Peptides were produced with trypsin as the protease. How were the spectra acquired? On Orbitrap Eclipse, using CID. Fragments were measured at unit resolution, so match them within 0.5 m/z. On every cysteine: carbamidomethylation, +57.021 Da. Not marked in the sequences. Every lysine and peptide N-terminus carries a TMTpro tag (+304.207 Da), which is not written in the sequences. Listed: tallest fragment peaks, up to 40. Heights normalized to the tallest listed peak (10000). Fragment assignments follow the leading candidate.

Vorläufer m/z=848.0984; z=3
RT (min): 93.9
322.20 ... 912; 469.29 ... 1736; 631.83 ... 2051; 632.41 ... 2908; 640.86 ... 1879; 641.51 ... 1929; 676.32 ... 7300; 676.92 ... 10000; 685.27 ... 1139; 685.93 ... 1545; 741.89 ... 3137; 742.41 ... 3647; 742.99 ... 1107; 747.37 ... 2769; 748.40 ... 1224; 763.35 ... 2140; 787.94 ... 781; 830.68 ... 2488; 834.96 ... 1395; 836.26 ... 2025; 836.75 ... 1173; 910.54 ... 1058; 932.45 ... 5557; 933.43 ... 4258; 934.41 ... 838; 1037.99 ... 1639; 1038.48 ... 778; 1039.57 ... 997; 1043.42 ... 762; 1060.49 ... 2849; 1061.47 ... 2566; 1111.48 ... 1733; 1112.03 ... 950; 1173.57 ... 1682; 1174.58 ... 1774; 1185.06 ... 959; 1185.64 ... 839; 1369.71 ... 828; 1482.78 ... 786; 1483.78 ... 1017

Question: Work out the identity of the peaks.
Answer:
322.20,y2
469.29,y3
632.41,y4
640.86,b9-H2O 2+
676.32,b10-H2O 2+
685.27,b10 2+
741.89,b11 2+
747.37,y5
748.40,y5 13C
910.54,b5
932.45,y7
933.43,y7 13C
1037.99,b16 2+
1039.57,b6
1043.42,y8-NH3
1060.49,y8
1111.48,b17 2+
1173.57,y9
1185.06,b18 2+
1369.71,b10
1482.78,b11

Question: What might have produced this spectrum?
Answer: IDTLYEGTTAIQGQDYFFR
Conf.: very high, 99%

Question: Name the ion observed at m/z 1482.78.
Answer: The annotation at m/z 1482.78 is b11, which stands for the first 11 residues (IDTLYEGTTAI), charge 1+.

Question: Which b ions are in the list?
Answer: b5, b6, b10, b11, b16, b17 and b18.

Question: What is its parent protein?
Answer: Broad-specificity linear acyl-CoA dehydrogenase FadE5 (KY5_4145c, A0A291QCH4), residues 440 to 458.

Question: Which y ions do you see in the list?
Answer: y2, y3, y4, y5, y7, y8 and y9.